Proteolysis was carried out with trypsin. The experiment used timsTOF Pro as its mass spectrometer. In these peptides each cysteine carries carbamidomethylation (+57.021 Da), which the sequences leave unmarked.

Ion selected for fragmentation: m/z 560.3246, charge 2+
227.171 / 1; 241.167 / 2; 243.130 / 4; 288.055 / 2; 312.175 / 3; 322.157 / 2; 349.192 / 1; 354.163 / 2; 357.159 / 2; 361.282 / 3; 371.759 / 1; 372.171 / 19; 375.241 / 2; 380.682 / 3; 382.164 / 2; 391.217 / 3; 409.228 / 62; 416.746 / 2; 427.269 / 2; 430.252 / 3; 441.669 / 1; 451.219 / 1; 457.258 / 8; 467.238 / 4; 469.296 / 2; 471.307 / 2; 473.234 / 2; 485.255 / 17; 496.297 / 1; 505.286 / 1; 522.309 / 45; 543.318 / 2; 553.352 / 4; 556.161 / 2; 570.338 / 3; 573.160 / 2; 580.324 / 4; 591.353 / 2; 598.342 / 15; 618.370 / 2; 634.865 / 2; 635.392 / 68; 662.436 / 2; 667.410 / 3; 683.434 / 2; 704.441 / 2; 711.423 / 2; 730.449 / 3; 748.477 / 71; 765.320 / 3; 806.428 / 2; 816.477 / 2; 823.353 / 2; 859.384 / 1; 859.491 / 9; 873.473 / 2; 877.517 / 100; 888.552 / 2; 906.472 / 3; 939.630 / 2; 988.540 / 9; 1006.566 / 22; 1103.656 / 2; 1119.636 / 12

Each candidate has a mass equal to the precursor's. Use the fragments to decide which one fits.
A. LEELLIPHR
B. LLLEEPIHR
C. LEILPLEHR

LEELLIPHR, labeled A.

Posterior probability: 99%
Peak labels:
mz,ion
877.517,y7
748.477,y6
635.392,y5
409.228,y3
522.309,y4
1006.566,y8
372.171,b3
485.255,b4
598.342,b5
1119.636,precursor
988.540,y8-H2O
457.258,a4
580.324,b5-H2O
243.130,b2
312.175,y2
391.217,y3-H2O
430.252,y7-H2O 2+
618.370,y5-NH3
711.423,b6
354.163,b3-H2O
469.296,internal-ELLI
505.286,y4-NH3
227.171,internal-LL